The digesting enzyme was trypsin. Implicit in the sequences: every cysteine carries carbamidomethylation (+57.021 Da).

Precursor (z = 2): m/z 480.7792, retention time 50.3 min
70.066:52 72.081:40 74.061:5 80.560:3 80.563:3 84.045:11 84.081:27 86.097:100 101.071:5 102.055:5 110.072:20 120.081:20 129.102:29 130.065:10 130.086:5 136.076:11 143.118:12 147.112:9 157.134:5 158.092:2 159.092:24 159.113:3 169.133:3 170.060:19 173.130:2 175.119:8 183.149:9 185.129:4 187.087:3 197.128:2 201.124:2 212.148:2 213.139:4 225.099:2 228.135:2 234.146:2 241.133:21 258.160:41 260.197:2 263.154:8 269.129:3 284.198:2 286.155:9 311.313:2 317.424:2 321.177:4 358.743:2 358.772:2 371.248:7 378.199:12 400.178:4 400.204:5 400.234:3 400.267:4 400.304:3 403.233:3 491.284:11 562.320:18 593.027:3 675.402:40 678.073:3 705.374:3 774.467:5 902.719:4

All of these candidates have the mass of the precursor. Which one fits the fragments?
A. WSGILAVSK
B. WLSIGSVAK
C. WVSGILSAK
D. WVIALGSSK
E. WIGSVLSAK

The peptide is WVIALGSSK (D). Matches among the b and y ions: 3 for A, 2 for B, 4 for C, 9 for D and 2 for E.

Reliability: 99%
Peak identities:
mz,ion
147.11,y1
234.15,y2
321.18,y3
378.20,y4
491.28,y5
562.32,y6
675.40,y7
774.47,y8
286.16,b2
129.10,y1-H2O
130.09,y1-NH3
258.16,a2
371.25,a3
157.13,int IA-CO
185.13,int IA
284.20,int VIA
72.08,imm. V
84.08,imm. K-NH3
86.10,imm. L/I
159.09,imm. W